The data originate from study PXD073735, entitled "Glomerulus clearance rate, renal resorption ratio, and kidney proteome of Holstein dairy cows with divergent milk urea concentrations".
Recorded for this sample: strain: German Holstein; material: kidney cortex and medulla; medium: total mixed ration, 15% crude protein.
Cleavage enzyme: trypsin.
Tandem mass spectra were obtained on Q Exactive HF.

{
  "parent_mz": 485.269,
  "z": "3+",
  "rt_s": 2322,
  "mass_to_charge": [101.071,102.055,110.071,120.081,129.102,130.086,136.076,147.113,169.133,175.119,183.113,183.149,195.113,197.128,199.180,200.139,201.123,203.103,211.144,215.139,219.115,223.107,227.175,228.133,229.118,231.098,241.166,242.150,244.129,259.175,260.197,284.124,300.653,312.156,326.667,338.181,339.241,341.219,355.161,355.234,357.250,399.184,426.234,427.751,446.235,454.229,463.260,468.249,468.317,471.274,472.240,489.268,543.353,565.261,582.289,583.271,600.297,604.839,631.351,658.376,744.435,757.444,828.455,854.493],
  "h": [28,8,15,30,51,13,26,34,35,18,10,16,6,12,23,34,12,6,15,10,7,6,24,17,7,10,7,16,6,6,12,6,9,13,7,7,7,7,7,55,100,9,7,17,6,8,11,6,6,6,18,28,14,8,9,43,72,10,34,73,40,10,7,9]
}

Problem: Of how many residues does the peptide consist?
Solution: It contains 13 residues.

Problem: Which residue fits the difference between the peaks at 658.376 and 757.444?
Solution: The gap amounts to 99.068; the matching residue is valine (V) at residue mass 99.068.

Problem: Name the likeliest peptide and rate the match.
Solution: KDLDQPVDSVPLK
Confidence in the match: confident
Not ruled out: none

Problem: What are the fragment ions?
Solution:
- 147.113: y1 +K
- 260.197: y2 +L
- 357.250: y3 +P
- 543.353: y5 +SV
- 658.376: y6 +D
- 757.444: y7 +V
- 854.493: y8 +P
- 427.751: y8++
- 244.129: b2 +KD
- 472.240: b4 +LD
- 600.297: b5 +Q
- 300.653: b5++
- 129.102: y1-H2O
- 130.086: y1-NH3
- 339.241: y3-H2O
- 454.229: b4-H2O
- 582.289: b5-H2O
- 583.271: b5-NH3
- 312.156: int PVD
- 399.184: int PVDS
- 101.071: imm. Q